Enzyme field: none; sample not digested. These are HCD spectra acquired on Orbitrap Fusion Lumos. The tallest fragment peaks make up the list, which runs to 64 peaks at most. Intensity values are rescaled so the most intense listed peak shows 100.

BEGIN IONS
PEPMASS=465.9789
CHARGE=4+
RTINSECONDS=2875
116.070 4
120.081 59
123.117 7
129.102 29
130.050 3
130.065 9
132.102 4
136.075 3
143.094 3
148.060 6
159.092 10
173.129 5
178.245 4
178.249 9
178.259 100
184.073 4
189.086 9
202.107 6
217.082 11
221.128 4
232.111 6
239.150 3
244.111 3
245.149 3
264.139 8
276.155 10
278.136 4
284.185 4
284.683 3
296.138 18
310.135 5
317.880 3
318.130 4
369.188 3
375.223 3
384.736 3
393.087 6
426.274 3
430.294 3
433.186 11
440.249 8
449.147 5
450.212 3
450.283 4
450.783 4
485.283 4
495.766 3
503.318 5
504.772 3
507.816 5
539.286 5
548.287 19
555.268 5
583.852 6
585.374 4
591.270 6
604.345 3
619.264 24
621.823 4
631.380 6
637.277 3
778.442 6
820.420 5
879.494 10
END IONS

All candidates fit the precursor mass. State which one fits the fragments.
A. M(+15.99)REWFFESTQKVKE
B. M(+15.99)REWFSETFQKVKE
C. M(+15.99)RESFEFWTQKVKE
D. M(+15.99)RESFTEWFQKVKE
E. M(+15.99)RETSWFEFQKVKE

B, which is M(+15.99)REWFSETFQKVKE.

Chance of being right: 99%
Matched peaks: 120.081 = immonium F, 130.050 = y(1)-H2O, 148.060 = y(1), 159.092 = immonium W, 276.155 = y(2), 310.135 = b(4)++, 318.130 = internal SET, 369.188 = b(3)-CH4SO, 375.223 = y(3), 433.186 = b(3), 440.249 = y(7)++, 495.766 = y(8)-H2O++, 503.318 = y(4), 504.772 = y(8)++, 539.286 = y(9)-H2O++, 548.287 = y(9)++, 555.268 = b(4)-CH4SO, 591.270 = a(4), 619.264 = b(4), 621.823 = y(10)++, 631.380 = y(5), 778.442 = y(6), 879.494 = y(7)